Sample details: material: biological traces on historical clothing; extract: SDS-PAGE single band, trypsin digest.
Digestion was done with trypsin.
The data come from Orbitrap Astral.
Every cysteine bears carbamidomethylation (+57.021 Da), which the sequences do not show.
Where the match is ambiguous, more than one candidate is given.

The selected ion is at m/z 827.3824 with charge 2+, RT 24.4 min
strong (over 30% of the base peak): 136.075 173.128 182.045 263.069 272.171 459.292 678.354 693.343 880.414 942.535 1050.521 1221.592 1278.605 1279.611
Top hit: DM(ox)LGGNGISDEFGVAR
Chance of being right: 90%
PTMs: oxidation on M2; Calculated monoisotopic mass: 1652.7464 Da; Backbone bonds with an ion: 6 of 15; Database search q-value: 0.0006; Measured neutral mass: 1652.750 Da; Order not shown by the fragments: D1-M2, G5-N6, G7-I8, S9-D10, E11-R16
Identified fragments:
263.07,b2
678.35,y6
880.41,y8
1050.52,y10
1221.59,y12
1278.61,y13
1279.61,y13 isotope